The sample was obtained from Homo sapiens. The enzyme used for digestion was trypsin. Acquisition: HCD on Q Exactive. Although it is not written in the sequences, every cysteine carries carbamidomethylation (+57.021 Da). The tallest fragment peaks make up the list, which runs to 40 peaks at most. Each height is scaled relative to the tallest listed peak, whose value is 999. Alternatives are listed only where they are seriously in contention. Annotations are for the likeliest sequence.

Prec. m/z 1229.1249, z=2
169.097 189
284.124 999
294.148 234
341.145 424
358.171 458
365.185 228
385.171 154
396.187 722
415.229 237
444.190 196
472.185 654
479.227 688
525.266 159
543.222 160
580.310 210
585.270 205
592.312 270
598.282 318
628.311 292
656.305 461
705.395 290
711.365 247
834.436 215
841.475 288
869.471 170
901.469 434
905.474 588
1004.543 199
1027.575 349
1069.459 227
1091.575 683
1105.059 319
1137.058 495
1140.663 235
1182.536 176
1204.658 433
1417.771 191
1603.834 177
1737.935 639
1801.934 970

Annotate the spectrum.
| m/z | ion |
|---|---|
| 294.148 | y2+ |
| 365.185 | y3+ |
| 479.227 | y4+ |
| 592.312 | y5+ |
| 705.395 | y6+ |
| 834.436 | y7+ |
| 905.474 | y8+ |
| 1004.543 | y9+ |
| 1091.575 | y10+ |
| 1204.658 | y11+ |
| 1417.771 | y13+ |
| 1603.834 | y15+ |
| 1801.934 | y17+ |
| 901.469 | y17++ |
| 1137.058 | y22++ |
| 525.266 | b6+ |
| 656.305 | b7+ |
| 415.229 | y4-CH4SO+ |
| 841.475 | y8-CH4SO+ |
| 1027.575 | y10-CH4SO+ |
| 1140.663 | y11-CH4SO+ |
| 1737.935 | y17-CH4SO+ |
| 869.471 | y17-CH4SO++ |
| 1105.059 | y22-CH4SO++ |
| 628.311 | a7+ |
| 169.097 | AP internal |
| 284.124 | PAN(+0.98) internal |
| 341.145 | PAN(+0.98)G internal |
| 385.171 | PTGE internal |
| 472.185 | PAN(+0.98)GM internal |
| 598.282 | PTGENV internal |

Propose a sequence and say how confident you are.
LAPAN(+0.98)GMPTGENVISVAELINAM(+15.99)K
How sure: 0.90